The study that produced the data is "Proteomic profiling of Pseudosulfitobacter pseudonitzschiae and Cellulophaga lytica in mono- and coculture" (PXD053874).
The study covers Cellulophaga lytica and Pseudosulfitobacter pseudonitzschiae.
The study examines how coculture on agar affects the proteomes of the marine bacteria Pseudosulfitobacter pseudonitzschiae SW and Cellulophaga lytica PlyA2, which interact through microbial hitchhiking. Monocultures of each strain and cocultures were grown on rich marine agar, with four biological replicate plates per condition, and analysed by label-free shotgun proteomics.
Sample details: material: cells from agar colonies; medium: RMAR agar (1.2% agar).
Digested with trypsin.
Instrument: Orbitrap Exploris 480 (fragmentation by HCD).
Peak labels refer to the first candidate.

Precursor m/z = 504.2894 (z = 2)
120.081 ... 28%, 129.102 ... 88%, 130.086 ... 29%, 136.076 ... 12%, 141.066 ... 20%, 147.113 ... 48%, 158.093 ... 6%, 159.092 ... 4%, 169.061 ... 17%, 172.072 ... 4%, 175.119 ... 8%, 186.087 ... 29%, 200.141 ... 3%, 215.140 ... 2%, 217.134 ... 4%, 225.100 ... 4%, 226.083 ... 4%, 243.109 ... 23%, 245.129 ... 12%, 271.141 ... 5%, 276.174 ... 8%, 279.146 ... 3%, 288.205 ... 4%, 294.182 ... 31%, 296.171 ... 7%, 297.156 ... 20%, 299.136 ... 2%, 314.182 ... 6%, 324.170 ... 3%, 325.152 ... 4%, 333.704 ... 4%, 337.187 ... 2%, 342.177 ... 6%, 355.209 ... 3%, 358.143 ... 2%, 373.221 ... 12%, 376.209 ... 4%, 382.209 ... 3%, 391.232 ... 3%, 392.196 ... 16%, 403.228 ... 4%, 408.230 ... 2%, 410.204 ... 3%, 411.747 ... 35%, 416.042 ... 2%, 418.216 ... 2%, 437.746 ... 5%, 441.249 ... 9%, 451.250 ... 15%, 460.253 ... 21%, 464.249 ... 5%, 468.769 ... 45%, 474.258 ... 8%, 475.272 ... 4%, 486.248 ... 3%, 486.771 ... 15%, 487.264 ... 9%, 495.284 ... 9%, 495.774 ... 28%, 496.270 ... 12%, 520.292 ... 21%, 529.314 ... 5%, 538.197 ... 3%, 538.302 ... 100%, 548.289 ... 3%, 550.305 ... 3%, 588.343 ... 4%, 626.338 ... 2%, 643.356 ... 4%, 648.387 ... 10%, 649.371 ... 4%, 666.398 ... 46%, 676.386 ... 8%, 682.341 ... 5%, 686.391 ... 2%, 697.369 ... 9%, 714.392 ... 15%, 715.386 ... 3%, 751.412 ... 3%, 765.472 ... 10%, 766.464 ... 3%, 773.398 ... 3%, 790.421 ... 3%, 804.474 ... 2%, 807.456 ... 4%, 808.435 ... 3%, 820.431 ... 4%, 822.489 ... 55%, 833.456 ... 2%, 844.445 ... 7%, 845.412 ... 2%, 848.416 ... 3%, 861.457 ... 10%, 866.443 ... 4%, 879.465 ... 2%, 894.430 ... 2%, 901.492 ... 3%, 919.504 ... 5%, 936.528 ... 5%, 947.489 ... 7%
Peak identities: 147.113 (y1 +K); 294.182 (y2 +F); 441.249 (y3 +F); 538.302 (y4 +P); 666.398 (y5 +K); 333.704 (y5 2+); 765.472 (y6 +V); 822.489 (y7 +G); 411.747 (y7 2+); 936.528 (y8 +N); 468.769 (y8 2+); 186.087 (b2 +AN); 243.109 (b3 +G); 342.177 (b4 +V); 714.392 (b7 +KPF); 861.457 (b8 +F); 129.102 (y1-H2O); 130.086 (y1-NH3); 520.292 (y4-H2O); 649.371 (y5-NH3); 919.504 (y8-NH3); 460.253 (y8-NH3 2+); 169.061 (b2-NH3); 225.100 (b3-H2O); 226.083 (b3-NH3); 324.170 (b4-H2O); 325.152 (b4-NH3); 697.369 (b7-NH3); 158.093 (a2); 314.182 (a4); 495.284 (precursor-H2O 2+); 495.774 (precursor-NH3 2+); 172.072 (int NG); 217.134 (int PF-CO); 245.129 (int PF); 271.141 (int NGV); 373.221 (int KPF); 392.196 (int PFF); 120.081 (immonium F)
Peptide call: ANGVKPFFK
Est. probability: 0.99
Other candidates: nothing close
Chemical formula: C49H74N12O11
Theoretical neutral mass: 1006.5600 Da
Mass error: +4.2 ppm
Bonds covered: 8 of 8
From protein: Peptidase M28 (Celly_2073, F0REB9)
Protein positions: 72-80
Organism: Cellulophaga lytica
Observed mass: 1006.564 Da